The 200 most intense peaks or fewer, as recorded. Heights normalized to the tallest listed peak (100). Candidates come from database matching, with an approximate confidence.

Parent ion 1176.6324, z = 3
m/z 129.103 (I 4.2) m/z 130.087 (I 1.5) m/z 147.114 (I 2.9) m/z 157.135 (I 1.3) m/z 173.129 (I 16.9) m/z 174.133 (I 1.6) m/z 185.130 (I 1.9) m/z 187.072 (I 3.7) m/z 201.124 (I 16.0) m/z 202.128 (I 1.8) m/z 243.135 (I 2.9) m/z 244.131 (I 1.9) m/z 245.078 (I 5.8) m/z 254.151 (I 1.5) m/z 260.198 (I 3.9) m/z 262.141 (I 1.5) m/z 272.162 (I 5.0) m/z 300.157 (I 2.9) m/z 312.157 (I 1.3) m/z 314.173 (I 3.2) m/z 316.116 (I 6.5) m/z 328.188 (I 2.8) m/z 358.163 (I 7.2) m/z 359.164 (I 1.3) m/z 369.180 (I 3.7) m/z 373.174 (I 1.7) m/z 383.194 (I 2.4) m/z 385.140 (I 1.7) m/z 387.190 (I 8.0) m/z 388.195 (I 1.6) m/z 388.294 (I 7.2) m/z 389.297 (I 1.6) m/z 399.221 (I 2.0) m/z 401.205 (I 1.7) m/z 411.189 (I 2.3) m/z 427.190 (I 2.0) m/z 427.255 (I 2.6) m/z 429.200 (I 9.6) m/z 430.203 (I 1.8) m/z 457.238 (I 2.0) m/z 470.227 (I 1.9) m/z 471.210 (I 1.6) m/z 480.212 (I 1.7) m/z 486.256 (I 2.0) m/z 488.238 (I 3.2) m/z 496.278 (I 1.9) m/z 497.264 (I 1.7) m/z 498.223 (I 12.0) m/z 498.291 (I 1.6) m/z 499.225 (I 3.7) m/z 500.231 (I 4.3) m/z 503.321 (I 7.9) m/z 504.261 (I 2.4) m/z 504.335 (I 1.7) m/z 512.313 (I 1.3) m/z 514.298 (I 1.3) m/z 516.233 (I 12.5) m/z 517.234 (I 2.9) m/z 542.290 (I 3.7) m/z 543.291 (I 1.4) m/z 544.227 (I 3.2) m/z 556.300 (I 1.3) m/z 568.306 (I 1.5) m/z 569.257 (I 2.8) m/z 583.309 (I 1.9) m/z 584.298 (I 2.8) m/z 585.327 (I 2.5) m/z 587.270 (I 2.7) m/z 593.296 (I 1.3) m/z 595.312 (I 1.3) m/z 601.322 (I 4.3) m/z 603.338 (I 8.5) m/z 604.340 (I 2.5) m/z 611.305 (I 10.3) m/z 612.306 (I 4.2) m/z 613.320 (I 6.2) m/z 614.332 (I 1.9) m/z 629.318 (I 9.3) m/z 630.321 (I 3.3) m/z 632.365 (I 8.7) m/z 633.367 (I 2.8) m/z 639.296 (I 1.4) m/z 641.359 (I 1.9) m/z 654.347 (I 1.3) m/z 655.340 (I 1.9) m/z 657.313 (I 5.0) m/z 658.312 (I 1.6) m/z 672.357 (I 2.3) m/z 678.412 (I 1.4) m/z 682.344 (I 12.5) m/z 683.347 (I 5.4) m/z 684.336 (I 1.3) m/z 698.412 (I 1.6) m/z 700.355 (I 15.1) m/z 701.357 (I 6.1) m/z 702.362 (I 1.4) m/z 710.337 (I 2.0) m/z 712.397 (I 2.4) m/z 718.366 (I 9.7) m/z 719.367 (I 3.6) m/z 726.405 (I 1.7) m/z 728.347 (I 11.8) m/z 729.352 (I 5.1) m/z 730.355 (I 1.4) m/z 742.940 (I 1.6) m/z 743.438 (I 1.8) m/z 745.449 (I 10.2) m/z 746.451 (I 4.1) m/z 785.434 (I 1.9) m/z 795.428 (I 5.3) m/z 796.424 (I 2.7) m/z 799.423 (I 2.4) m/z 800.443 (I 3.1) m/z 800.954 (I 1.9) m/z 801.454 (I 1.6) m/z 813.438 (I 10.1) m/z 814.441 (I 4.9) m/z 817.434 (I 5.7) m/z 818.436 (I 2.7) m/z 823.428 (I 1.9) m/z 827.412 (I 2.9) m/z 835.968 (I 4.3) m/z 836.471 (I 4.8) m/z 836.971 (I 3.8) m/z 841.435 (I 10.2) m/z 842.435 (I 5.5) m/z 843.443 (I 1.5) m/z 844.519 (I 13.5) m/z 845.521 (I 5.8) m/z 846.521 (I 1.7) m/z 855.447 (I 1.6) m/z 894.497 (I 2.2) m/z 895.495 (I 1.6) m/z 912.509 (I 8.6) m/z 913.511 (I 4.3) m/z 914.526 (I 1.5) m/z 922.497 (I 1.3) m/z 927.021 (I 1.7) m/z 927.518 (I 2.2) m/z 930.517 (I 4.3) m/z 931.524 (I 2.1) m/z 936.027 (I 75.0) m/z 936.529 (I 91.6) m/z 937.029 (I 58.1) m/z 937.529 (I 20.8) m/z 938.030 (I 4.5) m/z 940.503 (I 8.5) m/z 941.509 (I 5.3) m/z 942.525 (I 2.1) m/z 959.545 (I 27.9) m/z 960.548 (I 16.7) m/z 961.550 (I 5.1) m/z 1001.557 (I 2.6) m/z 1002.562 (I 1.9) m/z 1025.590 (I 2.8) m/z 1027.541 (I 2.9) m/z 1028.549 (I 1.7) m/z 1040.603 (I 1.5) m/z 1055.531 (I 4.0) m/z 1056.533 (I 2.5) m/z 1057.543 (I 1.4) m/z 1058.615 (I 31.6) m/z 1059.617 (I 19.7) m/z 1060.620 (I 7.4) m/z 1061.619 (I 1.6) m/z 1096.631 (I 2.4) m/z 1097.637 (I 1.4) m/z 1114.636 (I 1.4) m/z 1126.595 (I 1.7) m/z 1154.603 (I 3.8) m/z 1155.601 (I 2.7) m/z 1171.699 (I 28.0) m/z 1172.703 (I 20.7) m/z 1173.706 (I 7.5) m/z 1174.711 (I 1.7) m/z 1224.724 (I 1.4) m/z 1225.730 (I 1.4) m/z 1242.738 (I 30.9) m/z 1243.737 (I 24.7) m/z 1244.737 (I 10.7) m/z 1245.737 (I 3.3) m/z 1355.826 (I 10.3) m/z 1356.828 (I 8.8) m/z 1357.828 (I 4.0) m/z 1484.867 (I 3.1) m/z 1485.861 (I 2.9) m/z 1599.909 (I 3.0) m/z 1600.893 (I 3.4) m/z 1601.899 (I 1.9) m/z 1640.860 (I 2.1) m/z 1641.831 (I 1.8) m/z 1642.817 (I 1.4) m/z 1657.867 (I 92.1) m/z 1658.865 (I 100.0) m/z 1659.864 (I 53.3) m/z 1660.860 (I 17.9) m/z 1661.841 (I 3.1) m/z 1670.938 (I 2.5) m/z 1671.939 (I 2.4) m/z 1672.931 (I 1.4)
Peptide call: VGVGQVGM[Oxidation]AC[Carbamidomethyl]AISILGKSLADELALVDVLEDKLK
Reliability: 0.90
Precursor error: -6.7 ppm
Bonds covered: 16 of 33
Precursor neutral mass: 3526.875 Da
Stretches of unproven order: V1-K17, S18-L19
Explained peaks:
a2	129.103
y1-NH3	130.087
y1	147.114
AI-CO internal	157.135
IS-CO internal	173.129
IS-CO internal iso1	174.133
AI internal	185.130
AD internal	187.072
IS internal	201.124
IS internal iso1	202.128
EL internal	243.135
DK internal	244.131
DE internal	245.078
AIS-H2O internal	254.151
y2	260.198
AIS internal	272.162
LAD internal	300.157
ELA internal	314.173
ADE internal	316.116
LVD internal	328.188
DEL internal	358.163
DEL internal iso1	359.164
EDK internal	373.174
SLAD internal	387.190
SLAD internal iso1	388.195
y3	388.294
y3 iso1	389.297
ELAL internal	427.255
LADE internal	429.200
LADE internal iso1	430.203
LEDK internal	486.256
y4	503.321
y5	632.365
y5 iso1	633.367
y12 2+	678.412
y13 2+	742.940
y13 2+ iso1	743.438
y6	745.449
y6 iso1	746.451
y14 2+	800.443
y15 2+	835.968
y15 2+ iso1	836.471
y15 2+ iso2	836.971
y7	844.519
y7 iso1	845.521
y7 iso2	846.521
y17-H2O 2+	927.021
y17-NH3 2+	927.518
y17 2+	936.027
y17 2+ iso1	936.529
y17 2+ iso2	937.029
y17 2+ iso3	937.529
y8-NH3	942.525
y8	959.545
y8 iso1	960.548
y8 iso2	961.550
y9-H2O	1040.603
y9	1058.615
y9 iso1	1059.617
y9 iso2	1060.620
y9 iso3	1061.619
y10	1171.699
y10 iso1	1172.703
y10 iso2	1173.706
y10 iso3	1174.711
y11-H2O	1224.724
y11-H2O iso1	1225.730
y11	1242.738
y11 iso1	1243.737
y11 iso2	1244.737
y11 iso3	1245.737
y12	1355.826
y12 iso1	1356.828
y12 iso2	1357.828
y13	1484.867
y13 iso1	1485.861
b17-NH3	1640.860
y15	1670.938
y15 iso1	1671.939
y15 iso2	1672.931

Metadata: Species: Homo sapiens. MS2 fragmentation method: HCD.